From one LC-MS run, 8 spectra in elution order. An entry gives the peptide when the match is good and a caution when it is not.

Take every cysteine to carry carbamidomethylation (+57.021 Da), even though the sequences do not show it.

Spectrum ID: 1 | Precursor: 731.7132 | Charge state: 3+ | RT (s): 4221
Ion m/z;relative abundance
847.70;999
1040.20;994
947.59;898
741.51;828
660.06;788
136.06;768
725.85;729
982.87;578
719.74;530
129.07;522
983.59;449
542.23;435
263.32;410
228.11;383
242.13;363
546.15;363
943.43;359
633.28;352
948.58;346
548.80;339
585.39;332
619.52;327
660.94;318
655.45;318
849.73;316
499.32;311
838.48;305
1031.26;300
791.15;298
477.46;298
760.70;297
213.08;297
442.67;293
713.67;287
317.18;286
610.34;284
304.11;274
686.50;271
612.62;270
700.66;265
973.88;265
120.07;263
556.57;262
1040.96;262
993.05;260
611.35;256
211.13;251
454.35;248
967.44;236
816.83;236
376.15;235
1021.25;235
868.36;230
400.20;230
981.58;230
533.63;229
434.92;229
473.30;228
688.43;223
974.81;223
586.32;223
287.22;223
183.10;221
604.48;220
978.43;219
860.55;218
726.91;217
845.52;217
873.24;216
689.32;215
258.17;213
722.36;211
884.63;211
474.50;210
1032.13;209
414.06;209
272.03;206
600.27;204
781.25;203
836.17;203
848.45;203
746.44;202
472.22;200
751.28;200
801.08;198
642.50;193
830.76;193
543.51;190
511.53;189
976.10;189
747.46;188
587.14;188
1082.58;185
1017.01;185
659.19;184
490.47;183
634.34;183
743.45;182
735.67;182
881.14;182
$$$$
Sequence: INAGVRAEGLTYSQFMHGLK selected as M+1 [fairly confident, 95%]
Formula: C97H154N28O28S
Backbone bonds with an ion: 9 of 19
Matched peaks: 317.18 is y(3) | 454.35 is y(4) | 585.39 is y(5) | 860.55 is y(7) | 982.87 is y(18)²⁺ | 1040.20 is y(19)²⁺ | 228.11 is b(2) | 434.92 is b(9)²⁺ | 981.58 is b(10) | 1082.58 is b(11) | 542.23 is b(11)²⁺ | 129.07 is y(1)-H2O | 211.13 is b(2)-NH3 | 947.59 is y(8) or y(17)²⁺ | 120.07 is Imm-F | 136.06 is Imm-Y

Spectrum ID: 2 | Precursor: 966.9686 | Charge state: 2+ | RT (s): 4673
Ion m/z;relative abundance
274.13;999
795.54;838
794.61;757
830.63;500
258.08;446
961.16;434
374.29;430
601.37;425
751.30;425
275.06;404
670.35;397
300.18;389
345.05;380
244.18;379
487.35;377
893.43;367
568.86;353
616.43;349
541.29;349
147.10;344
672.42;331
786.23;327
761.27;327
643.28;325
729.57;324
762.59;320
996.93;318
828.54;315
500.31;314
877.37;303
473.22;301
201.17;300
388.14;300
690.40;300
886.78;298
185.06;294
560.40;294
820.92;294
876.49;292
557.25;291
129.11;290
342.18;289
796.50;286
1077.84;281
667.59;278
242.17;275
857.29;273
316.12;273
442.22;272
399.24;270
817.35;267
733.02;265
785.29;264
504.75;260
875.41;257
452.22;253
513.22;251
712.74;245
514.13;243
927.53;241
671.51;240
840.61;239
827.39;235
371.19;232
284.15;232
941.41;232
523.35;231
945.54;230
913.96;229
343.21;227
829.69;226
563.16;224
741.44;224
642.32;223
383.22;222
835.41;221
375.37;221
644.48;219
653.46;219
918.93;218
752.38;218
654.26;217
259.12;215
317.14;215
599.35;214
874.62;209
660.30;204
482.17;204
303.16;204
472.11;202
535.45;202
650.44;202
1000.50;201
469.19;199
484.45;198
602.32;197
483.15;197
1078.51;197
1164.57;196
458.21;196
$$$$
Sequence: TGDAPADDDM[+15.9949]VVIEVLQK selected as M+1 [confident, 99%]
Formula: C81H134N20O32S
Backbone bonds with an ion: 11 of 17
Matched peaks: 147.10 is y(1) | 388.14 is y(3) | 487.35 is y(4) | 616.43 is y(5) | 729.57 is y(6) | 828.54 is y(7) | 927.53 is y(8) | 794.61 is y(14)²⁺ | 274.13 is b(3) | 345.05 is b(4) | 442.22 is b(5) | 513.22 is b(6) | 129.11 is y(1)-H2O | 599.35 is y(5)-NH3

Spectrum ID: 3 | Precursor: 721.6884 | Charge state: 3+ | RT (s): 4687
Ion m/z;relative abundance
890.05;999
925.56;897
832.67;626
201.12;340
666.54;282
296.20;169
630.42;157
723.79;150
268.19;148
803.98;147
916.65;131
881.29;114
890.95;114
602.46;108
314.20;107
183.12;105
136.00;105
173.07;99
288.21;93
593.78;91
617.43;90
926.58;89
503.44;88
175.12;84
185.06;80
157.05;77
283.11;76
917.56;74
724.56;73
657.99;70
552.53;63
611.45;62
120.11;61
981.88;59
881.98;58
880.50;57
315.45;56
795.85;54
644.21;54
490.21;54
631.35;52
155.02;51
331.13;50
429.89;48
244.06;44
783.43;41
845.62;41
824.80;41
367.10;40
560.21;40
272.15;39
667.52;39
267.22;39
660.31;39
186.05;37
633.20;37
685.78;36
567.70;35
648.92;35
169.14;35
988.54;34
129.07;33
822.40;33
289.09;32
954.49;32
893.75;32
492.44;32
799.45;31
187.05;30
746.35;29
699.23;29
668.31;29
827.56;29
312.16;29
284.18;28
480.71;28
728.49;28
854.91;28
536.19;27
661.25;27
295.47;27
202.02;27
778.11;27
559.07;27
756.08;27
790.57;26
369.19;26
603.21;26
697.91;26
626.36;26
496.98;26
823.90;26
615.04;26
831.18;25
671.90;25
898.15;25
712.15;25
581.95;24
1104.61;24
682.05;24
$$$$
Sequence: EAIAN[+0.9840]GCDQVVFLDAVERR [leaning, 75%]; else EAIANGCDQ[+0.9840]VVFLDAVERR [doubtful, 20%]
Too few site-determining ions to place the modification firmly.
Matched peaks for the leading candidate: 175.12 is y(1) | 630.42 is y(5) | 503.44 is y(8)²⁺ | 1104.61 is y(9) | 602.46 is y(10)²⁺ | 666.54 is y(11)²⁺ | 723.79 is y(12)²⁺ | 803.98 is y(13)²⁺ | 832.67 is y(14)²⁺ | 890.05 is y(15)²⁺ | 925.56 is y(16)²⁺ | 617.43 is y(16)³⁺ | 201.12 is b(2) | 314.20 is b(3) | 988.54 is y(8)-NH3 | 916.65 is y(16)-H2O²⁺ | 183.12 is b(2)-H2O | 296.20 is b(3)-H2O | 173.07 is a(2) | 120.11 is Imm-F | 631.35 is y(5) M+1

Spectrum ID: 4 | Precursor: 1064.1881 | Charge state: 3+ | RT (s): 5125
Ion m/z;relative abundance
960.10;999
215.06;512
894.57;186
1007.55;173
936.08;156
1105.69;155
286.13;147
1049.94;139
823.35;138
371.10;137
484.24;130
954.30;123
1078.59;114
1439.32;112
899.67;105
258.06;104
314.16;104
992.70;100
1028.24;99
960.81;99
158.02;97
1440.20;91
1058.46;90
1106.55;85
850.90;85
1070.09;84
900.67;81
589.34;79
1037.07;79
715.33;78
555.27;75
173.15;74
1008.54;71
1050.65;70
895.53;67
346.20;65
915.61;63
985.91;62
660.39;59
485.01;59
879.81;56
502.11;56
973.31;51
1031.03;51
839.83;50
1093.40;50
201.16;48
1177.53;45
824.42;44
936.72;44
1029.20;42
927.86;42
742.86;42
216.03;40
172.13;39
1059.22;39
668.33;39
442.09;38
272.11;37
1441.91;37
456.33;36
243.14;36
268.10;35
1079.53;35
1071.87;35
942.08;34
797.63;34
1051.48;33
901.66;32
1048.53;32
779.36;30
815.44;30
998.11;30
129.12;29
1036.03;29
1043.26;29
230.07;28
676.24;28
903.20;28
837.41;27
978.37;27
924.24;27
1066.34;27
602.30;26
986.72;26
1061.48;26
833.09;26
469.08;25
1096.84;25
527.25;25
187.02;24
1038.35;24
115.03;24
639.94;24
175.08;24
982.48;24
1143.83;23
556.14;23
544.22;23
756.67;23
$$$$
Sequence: unknown

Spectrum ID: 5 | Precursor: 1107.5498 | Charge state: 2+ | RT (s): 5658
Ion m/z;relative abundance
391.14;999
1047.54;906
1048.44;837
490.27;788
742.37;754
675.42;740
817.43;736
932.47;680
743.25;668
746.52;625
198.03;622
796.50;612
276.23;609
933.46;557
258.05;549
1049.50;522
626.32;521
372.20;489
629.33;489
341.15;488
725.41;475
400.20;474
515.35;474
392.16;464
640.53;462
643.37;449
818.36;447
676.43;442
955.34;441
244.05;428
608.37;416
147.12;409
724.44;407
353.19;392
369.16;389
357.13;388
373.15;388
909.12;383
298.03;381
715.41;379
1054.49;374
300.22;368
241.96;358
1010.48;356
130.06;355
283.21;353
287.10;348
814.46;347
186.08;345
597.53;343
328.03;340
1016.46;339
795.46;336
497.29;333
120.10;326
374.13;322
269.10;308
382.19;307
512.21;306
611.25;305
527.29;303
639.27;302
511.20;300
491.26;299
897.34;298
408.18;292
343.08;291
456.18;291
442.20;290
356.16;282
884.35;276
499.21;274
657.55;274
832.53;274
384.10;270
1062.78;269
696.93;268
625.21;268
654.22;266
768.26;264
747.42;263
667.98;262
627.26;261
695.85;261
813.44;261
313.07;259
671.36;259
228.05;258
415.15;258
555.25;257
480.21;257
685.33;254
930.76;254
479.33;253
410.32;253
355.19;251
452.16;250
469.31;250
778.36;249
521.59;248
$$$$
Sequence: AGSALDQVAQLLN[+0.9840]DAAGQVDEK [leaning, 80%]; else AGSALDQVAQLLNDAAGQ[+0.9840]VDEK [doubtful, 10%]
Matched peaks for the leading candidate: 147.12 is y(1) | 276.23 is y(2) | 391.14 is y(3) | 490.27 is y(4) | 675.42 is y(6) | 746.52 is y(7) | 817.43 is y(8) | 932.47 is y(9) | 1047.54 is y(10) | 287.10 is b(4) | 400.20 is b(5) | 515.35 is b(6) | 643.37 is b(7) | 742.37 is b(8) | 813.44 is b(9) | 497.29 is b(6)-H2O | 626.32 is b(7)-NH3 | 724.44 is b(8)-H2O | 725.41 is b(8)-NH3 | 795.46 is b(9)-H2O | 491.26 is y(4) M+1 | 627.26 is b(7)-NH3 M+1 | 747.42 is y(7) M+1 | 818.36 is y(8) M+1

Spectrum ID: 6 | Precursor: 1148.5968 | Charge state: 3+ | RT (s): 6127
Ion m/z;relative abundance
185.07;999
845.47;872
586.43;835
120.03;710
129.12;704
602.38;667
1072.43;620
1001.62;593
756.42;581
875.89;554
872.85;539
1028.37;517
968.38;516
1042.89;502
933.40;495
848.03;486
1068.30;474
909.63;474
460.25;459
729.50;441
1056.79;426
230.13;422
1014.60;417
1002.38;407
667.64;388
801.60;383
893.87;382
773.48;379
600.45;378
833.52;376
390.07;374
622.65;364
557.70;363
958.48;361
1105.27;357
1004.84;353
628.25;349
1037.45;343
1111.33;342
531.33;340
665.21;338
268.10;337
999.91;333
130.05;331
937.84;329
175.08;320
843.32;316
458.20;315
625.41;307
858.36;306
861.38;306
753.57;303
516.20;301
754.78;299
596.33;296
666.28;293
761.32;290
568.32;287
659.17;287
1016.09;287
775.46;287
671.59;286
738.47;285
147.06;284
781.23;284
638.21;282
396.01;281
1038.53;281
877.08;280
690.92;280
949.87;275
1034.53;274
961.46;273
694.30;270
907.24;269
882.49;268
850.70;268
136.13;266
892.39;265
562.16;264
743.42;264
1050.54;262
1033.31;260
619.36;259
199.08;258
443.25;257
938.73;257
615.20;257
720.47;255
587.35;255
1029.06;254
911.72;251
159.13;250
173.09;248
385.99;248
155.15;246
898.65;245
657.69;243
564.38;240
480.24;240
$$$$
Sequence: LGSQGTVLAGGRYDGLIESLGGPATAGVGWAAGVER selected as M+1 [fairly confident, 90%]
Formula: C150H240N44O49
Backbone bonds with an ion: 12 of 35
Matched peaks: 175.08 is y(1) | 460.25 is y(4) | 531.33 is y(5) | 602.38 is y(6) | 845.47 is y(8) | 1001.62 is y(10) | 1072.43 is y(11) | 671.59 is y(14)²⁺ | 1034.53 is y(22)²⁺ | 443.25 is b(5) | 756.42 is b(8) | 773.48 is b(16)²⁺ | 738.47 is b(8)-H2O | 230.13 is a(3) | 136.13 is Imm-Y | 159.13 is Imm-W

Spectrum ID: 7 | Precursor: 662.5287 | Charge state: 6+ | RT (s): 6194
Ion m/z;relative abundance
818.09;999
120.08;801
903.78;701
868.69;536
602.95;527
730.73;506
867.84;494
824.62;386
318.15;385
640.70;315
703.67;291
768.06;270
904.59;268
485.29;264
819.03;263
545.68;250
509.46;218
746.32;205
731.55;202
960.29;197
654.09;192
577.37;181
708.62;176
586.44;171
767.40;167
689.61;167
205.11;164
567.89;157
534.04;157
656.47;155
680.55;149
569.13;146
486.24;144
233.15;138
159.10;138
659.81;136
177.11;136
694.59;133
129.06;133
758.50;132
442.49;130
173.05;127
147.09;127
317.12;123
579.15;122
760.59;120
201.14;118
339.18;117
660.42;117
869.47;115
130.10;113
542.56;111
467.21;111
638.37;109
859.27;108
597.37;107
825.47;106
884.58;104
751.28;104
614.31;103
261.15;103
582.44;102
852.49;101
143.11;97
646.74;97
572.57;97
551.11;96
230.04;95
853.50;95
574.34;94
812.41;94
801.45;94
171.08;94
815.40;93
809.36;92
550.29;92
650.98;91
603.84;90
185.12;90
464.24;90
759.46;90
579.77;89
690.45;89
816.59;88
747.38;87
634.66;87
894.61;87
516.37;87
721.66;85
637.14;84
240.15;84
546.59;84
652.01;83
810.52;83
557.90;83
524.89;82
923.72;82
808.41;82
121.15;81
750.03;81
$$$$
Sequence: RNKGIAEDLSSFSNDVLGFLASNGAVRPAVAGAAKPAAVK selected as M+1 [fairly confident, 90%]; else RNKGIAEDLSSFSNDVLGFLASN[+0.9840]GAVRPAVAGAAKPAAVK [doubtful, 5%]
A deamidated peptide is hard to tell from a heavier isotope of the unmodified one.
Formula: C174H286N52O54
Backbone bonds with an ion: 9 of 39
Matched peaks for the leading candidate: 147.09 is y(1) | 317.12 is y(3) | 485.29 is y(5) | 812.41 is y(9) | 824.62 is y(18)²⁺ | 903.78 is y(20)²⁺ | 602.95 is y(20)³⁺ | 960.29 is y(21)²⁺ | 640.70 is y(21)³⁺ | 760.59 is b(14)²⁺ | 818.09 is b(15)²⁺ | 129.06 is a(1) or y(1)-H2O | 867.84 is b(16)²⁺ or y(19)²⁺ | 884.58 is b(8) or y(28)³⁺ | 120.08 is Imm-F

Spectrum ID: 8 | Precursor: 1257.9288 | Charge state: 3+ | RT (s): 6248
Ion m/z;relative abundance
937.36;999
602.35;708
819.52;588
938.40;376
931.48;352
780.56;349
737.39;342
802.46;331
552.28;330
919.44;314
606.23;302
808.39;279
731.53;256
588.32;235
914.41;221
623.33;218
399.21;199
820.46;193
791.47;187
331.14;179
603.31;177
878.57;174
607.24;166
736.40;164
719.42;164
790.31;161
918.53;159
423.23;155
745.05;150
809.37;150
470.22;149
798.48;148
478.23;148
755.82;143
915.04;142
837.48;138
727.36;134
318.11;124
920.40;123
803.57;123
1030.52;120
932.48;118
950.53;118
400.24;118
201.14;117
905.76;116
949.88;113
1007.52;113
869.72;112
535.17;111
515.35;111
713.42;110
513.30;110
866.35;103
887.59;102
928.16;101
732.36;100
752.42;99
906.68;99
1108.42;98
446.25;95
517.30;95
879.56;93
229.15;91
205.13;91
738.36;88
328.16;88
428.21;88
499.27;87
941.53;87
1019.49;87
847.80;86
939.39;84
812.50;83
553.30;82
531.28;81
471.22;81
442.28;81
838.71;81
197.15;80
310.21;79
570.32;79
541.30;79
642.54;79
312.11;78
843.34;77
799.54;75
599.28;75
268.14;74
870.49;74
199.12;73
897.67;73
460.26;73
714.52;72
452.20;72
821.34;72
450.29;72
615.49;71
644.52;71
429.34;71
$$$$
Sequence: SGADFGAMAEPPVEEALTVAPTEAAEQAVEAERQIDA selected as M+1 [fairly confident, 95%]
Formula: C160H252N42O61S
Backbone bonds with an ion: 18 of 36
Matched peaks: 205.13 is y(2) | 318.11 is y(3) | 446.25 is y(4) | 602.35 is y(5) | 731.53 is y(6) | 802.46 is y(7) | 931.48 is y(8) | 1030.52 is y(9) | 615.49 is y(11)²⁺ | 331.14 is b(4) | 478.23 is b(5) | 535.17 is b(6) | 268.14 is b(6)²⁺ | 606.23 is b(7) | 737.39 is b(8) | 808.39 is b(9) | 937.36 is b(10) | 780.56 is b(16)²⁺ | 887.59 is b(18)²⁺ | 428.21 is y(4)-H2O | 713.42 is y(6)-H2O | 460.26 is b(5)-H2O | 790.31 is b(9)-H2O | 919.44 is b(10)-H2O | 450.29 is a(5) | 914.41 is y(8)-NH3 or y(17)²⁺ | 603.31 is y(5) M+1 | 732.36 is y(6) M+1 | 738.36 is b(8) M+1 | 803.57 is y(7) M+1 | 809.37 is b(9) M+1 | 920.40 is b(10)-H2O M+1 | 932.48 is y(8) M+1 | 938.40 is b(10) M+1

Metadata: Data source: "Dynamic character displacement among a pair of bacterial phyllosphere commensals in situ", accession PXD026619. Species listed for the study: Rhizobium sp. Leaf68 and Sphingomonas sp. Leaf257. enzyme=trypsin. The instrument in this experiment was Orbitrap Fusion; ions were fragmented by HCD. Low-resolution MS/MS; allow 0.5 m/z on fragment masses.